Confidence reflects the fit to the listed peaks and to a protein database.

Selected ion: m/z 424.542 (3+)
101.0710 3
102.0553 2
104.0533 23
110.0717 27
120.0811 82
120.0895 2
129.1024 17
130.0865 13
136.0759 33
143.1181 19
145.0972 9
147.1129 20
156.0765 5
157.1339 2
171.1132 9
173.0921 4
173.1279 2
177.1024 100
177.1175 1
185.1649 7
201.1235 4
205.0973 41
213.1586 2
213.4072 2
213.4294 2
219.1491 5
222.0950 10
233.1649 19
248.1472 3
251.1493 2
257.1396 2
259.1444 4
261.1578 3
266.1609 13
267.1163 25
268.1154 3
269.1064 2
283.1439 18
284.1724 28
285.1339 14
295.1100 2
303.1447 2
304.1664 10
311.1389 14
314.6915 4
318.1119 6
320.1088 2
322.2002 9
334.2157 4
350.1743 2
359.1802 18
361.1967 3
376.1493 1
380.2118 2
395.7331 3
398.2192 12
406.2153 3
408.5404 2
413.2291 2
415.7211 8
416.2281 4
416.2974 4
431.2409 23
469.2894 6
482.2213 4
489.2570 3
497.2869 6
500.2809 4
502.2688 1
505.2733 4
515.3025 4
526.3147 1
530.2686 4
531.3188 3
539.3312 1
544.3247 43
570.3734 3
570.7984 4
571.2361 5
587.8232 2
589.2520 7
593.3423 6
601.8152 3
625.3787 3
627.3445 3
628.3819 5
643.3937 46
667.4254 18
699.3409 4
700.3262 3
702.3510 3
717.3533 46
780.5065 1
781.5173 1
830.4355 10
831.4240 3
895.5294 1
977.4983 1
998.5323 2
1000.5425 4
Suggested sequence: MYFLPDRSDK, 99%
Modified residues: none; Formula: C57H86N14O17S; Monoisotopic mass: 1270.6016 Da; Matched intensity: 32%; Backbone bonds with an ion: 5 of 9; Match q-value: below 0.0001; Protein match: Regulating synaptic membrane exocytosis protein 1 (Rims1, Q99NE5); Location: 619-628; Species: Mus musculus
Peaks accounted for: 147.1129 y1 | 505.2733 y4 | 717.3533 y6 | 359.1802 y6^2 | 830.4355 y7 | 415.7211 y7^2 | 977.4983 y8 | 489.2570 y8^2 | 295.1100 b2 | 129.1024 y1-H2O | 130.0865 y1-NH3 | 699.3409 y6-H2O | 700.3262 y6-NH3 | 350.1743 y6-H2O^2 | 267.1163 a2 | 104.0533 immonium M | 120.0811 immonium F | 136.0759 immonium Y
Looks chimeric with: GFVLFHK [z=2] - 205.0973 b2 | 284.1724 y2 | 304.1664 b3 | 431.2409 y3 | 544.3247 y4 | 643.3937 y5

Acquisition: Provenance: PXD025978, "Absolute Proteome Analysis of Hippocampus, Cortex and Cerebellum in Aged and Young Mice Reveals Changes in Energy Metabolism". The sample derives from Mus musculus. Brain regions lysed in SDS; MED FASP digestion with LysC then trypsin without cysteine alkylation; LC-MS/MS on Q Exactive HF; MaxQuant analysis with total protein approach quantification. Sample details: strain: C57BL/10J; extract: SDS lysate, MED FASP LysC and trypsin digest. Peptides were generated by digestion with trypsin. MS2 spectra: HCD, acquired on Q Exactive HF.